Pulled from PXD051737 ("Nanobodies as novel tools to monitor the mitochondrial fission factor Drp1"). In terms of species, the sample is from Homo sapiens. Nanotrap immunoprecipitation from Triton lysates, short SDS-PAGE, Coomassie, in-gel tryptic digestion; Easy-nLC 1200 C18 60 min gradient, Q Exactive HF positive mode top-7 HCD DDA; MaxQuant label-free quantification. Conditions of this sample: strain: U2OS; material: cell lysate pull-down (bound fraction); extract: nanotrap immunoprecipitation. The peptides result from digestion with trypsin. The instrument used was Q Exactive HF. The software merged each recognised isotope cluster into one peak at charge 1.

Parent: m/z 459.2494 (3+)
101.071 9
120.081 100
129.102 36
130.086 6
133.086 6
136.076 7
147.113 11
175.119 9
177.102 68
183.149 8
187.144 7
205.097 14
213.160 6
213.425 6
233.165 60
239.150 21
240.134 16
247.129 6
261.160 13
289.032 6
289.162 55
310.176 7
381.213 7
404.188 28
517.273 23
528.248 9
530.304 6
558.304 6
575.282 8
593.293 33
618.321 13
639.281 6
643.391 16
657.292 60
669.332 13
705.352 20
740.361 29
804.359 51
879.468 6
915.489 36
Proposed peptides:
#1 GFQKPISTLDNR [0.99]
Mods: none | Calculated mass: 1374.7256 Da | Share of listed intensity explained: 46% | Cleavages seen: 9 of 11 | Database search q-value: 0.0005 | From protein: DnaJ homolog subfamily A member 1 (DNAJA1, P31689) | Position in protein: 272-283 | Organism: Homo sapiens | Precursor neutral mass: 1374.726 Da | Peptide ends: one end was not made by the enzyme | Residues the ladder does not order: G1-F2, Q3-K4
Labelled peaks: 175.119 is y1, 289.162 is y2, 404.188 is y3, 517.273 is y4, 618.321 is y5, 705.352 is y6, 915.489 is y8, 205.097 is b2, 558.304 is b5, 177.102 is a2, 530.304 is a5, 101.071 is immonium Q, 120.081 is immonium F